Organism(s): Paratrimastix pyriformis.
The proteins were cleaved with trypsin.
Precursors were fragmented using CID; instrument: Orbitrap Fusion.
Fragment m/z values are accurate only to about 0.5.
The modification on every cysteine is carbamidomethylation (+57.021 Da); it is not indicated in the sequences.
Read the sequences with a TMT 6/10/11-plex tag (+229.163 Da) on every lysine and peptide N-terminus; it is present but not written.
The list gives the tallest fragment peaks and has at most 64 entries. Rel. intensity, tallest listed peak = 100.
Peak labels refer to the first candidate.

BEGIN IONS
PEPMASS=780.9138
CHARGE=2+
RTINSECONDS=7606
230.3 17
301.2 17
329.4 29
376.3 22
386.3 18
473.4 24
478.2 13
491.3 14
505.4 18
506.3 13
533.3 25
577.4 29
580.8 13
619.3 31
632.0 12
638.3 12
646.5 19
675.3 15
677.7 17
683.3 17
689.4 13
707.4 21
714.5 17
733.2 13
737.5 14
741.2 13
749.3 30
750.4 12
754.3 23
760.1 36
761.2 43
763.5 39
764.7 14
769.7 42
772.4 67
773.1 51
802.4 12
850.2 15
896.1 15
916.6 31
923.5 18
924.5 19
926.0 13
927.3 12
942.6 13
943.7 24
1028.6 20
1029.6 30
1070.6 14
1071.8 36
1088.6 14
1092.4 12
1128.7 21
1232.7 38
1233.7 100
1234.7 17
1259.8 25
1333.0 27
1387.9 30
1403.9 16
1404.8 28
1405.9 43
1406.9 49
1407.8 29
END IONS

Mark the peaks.
491.3: y4, 638.3: y5, 1028.6: y8, 1232.7: y10, 329.4: b1, 386.3: b2, 533.3: b3, 646.5: b4, 923.5: b6, 1070.6: b7, 473.4: y4-H2O, 301.2: a1, 505.4: a3

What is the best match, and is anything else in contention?
1) VGFINYFGMQR (prob. 0.99)

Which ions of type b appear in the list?
b1, b2, b3, b4, b6 and b7.

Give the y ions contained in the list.
y4, y5, y8 and y10.

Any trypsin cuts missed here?
No.